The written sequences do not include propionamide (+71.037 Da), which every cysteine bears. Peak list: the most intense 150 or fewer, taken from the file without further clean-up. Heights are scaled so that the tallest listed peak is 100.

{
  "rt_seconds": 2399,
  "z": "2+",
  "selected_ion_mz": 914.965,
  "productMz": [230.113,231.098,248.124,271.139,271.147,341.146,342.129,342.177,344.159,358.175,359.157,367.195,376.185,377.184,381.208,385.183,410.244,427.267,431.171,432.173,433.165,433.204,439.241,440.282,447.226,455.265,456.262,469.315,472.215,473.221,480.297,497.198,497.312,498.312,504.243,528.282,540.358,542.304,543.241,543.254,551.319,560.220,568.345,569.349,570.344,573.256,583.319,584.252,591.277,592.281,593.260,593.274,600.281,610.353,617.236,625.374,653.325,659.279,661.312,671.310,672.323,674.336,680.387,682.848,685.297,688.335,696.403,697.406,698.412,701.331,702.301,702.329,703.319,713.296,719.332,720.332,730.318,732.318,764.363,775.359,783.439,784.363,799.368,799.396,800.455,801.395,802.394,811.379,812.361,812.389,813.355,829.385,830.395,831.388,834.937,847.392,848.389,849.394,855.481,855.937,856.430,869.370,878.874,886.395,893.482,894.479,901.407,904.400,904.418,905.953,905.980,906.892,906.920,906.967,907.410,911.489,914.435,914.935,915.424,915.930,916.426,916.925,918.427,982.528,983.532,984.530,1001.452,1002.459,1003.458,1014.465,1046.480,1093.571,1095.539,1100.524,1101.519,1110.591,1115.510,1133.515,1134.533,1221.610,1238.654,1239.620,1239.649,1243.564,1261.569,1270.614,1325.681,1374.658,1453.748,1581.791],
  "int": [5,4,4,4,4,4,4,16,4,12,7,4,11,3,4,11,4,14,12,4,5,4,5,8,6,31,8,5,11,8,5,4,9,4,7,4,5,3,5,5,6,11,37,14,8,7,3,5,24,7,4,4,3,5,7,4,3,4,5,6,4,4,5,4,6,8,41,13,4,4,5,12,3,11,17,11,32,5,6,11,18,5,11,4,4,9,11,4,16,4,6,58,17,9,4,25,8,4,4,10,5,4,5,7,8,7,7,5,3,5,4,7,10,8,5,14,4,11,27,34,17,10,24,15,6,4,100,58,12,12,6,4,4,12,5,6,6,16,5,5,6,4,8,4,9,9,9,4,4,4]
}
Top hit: AAAQLLQSQAQQSGAQQT (99%)
Calculated monoisotopic mass: 1827.9075 Da
Matched intensity: 44%
Bond coverage: 13 of 17
Protein match: Septin-11 (SEPTIN11, Q9NVA2)
Location: 400-417
Organism: Homo sapiens
Precursor neutral mass: 1827.915 Da
Peptide ends: one end was not made by the enzyme
Residues whose order the peaks leave open: A1-Q4, Q17-T18
Identified fragments: 230.113 y2-H2O; 231.098 y2-NH3; 248.124 y2; 271.139 internal AAQ; 342.177 b4; 344.159 internal QSQ; 358.175 y3-H2O; 359.157 y3-NH3; 376.185 y3; 377.184 y3 13C; 385.183 internal GAQQ; 427.267 a5; 447.226 y4; 455.265 b5; 504.243 y5; 551.319 b6-NH3; 568.345 b6; 569.349 b6 13C; 573.256 y6-H2O; 591.277 y6; 592.281 y6 13C; 696.403 b7; 697.406 b7 13C; 698.412 b7 13C2; 701.331 y7-H2O; 702.301 y7-NH3; 719.332 y7; 720.332 y7 13C; 783.439 b8; 829.385 y8-H2O; 830.395 y8-H2O 13C; 847.392 y8; 848.389 y8 13C; 849.394 y8 13C2; 893.482 b9-H2O; 894.479 b9-H2O 13C; 901.407 y9-NH3; 905.953 prec-H2O++; 911.489 b9; 918.427 y9; 982.528 b10; 983.532 b10 13C; 984.530 b10 13C2; 1046.480 y10; 1093.571 b11-NH3; 1110.591 b11; 1115.510 y11-H2O; 1133.515 y11; 1221.610 b12-NH3; 1238.654 b12; 1239.649 b12 13C; 1243.564 y12-H2O; 1261.569 y12; 1325.681 b13; 1374.658 y13; 1453.748 b15; 1581.791 b16

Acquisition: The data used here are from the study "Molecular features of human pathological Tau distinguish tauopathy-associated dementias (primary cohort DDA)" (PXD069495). Sample organism: Homo sapiens. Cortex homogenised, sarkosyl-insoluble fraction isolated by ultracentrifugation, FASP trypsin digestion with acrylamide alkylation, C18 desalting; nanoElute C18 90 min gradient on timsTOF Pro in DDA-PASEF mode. Conditions of this sample: material: cerebral cortex; clinical group: chronic traumatic encephalopathy; extract: sarkosyl-insoluble fraction. The enzyme used for digestion was trypsin. Measurements were performed with timsTOF Pro as the instrument.